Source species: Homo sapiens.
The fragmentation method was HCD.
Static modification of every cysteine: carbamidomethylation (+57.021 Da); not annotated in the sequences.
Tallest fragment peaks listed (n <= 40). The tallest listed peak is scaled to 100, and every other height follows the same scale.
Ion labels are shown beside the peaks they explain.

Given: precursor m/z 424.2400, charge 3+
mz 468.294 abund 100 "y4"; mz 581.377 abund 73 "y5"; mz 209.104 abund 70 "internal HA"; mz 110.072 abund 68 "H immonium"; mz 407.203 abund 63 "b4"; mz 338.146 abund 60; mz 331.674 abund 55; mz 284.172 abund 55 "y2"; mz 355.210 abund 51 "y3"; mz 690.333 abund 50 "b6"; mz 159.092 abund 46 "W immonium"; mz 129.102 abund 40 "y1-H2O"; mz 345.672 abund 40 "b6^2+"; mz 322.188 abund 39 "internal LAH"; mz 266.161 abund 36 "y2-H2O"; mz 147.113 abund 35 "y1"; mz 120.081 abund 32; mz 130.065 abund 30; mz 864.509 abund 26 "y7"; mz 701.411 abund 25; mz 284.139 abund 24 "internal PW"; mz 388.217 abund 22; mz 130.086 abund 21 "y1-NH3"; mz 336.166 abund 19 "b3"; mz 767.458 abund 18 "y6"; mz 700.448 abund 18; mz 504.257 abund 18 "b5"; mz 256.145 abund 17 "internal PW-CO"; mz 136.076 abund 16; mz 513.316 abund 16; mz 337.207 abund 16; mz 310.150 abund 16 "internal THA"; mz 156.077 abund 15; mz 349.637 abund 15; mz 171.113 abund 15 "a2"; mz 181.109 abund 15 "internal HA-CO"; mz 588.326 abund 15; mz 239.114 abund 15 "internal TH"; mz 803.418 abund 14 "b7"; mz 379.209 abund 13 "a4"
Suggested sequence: PTHAPWLLAHK, very high
PTMs: none
Calculated mass: 1269.6982 Da
Precursor error: -0.0 ppm
Explained intensity: 75%
From protein: ADP-ribosylation factor-binding protein GGA2 (GGA2, Q9UJY4)
Residues: 60-70
Organism: Homo sapiens
Neutral mass: 1269.698 Da